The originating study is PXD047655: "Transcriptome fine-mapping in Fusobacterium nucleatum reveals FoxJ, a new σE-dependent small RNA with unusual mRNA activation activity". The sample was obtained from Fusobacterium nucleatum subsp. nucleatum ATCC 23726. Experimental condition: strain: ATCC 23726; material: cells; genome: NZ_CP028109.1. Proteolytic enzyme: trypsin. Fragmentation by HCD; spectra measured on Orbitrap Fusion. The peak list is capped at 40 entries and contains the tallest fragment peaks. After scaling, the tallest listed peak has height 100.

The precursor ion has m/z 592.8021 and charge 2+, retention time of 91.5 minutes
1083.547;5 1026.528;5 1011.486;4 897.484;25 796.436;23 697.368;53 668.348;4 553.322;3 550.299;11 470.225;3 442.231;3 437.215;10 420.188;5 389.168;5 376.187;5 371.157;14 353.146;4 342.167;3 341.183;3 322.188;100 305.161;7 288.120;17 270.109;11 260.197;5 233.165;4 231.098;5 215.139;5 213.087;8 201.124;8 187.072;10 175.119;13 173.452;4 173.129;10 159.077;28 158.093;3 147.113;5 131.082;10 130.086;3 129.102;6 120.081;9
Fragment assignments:
120.081,Imm-F
131.082,a2
158.093,y1-NH3
159.077,b2
173.129,internal-TV-CO
175.119,y1
187.072,internal-GE
201.124,internal-TV
213.087,internal-ET-H2O
231.098,internal-ET
270.109,b3-H2O
288.120,b3
305.161,y2-NH3
322.188,y2
371.157,b4-H2O
376.187,internal-FID
389.168,b4
420.188,y3-NH3
437.215,y3
470.225,b5-H2O
550.299,y4
697.368,y5
796.436,y6
897.484,y7
1026.528,y8
1083.547,y9
Match: TGETVFIDFR 99%
Modified residues: none | Formula: C54H81N13O17 | Monoisotopic mass: 1183.5873 Da | Error: +1.9 ppm | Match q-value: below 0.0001 | Source protein: Glutathione hydrolase proenzyme (ggt, D5REI2) | Protein's organism: Fusobacterium nucleatum | Measured neutral mass: 1183.590 Da